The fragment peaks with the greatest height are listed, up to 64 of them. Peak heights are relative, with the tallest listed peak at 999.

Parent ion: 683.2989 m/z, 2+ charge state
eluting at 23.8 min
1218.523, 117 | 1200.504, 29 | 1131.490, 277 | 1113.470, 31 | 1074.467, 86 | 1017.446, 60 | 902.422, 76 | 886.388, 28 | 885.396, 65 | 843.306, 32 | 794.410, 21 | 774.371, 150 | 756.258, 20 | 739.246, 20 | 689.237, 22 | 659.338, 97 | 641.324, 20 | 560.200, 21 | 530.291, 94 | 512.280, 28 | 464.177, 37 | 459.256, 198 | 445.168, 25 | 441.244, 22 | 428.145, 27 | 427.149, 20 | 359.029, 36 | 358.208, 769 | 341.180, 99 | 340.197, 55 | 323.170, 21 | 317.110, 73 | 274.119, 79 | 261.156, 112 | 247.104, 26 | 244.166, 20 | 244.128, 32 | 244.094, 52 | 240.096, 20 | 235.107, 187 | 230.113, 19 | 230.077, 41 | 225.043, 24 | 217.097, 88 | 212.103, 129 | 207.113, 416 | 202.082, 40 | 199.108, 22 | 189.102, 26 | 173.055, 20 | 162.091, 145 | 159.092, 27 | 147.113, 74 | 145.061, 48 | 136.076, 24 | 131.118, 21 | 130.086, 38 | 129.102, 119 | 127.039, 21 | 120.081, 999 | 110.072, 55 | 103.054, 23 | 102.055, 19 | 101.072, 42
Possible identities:
1. FSGGDQDEATPNK (prob. 99%)
Mods: none | Chemical formula: C56H84N16O24 | Precursor error: -0.9 ppm | Matched intensity: 84% | Backbone bonds with an ion: 11 of 12 | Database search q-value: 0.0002 | Protein: Nopp140, isoform E (Nopp140, M9PFZ1) | Residues: 559-571 | Protein's organism: Drosophila melanogaster | Measured neutral mass: 1364.583 Da
Ions assigned: immonium F = 120.08, y3 = 358.21, a2 = 207.11, y11 = 1131.49, y4 = 459.26, b2 = 235.11, int PN = 212.10, y1-H2O = 129.10, y12 = 1218.52, y2 = 261.16, y3-NH3 = 341.18, y6 = 659.34, y5 = 530.29, b2-H2O = 217.10, y10 = 1074.47, b3-H2O = 274.12, y8 = 902.42, y1 = 147.11, int SGGD = 317.11, y8-NH3 = 885.40, y9 = 1017.45, y3-H2O = 340.20, int DQ = 244.09, int SG = 145.06, immonium Q = 101.07, int GGD = 230.08, int SGG = 202.08, y1-NH3 = 130.09, b5 = 464.18, y2-NH3 = 244.13, y11-H2O = 1113.47, y12-H2O = 1200.50, y5-H2O = 512.28, int TP = 199.11, y4-H2O = 441.24, y6-H2O = 641.32, int GD = 173.06, immonium E = 102.06

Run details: In terms of species, the sample is from Drosophila melanogaster. The peptides result from digestion with trypsin. Run on Q Exactive, fragmented with HCD.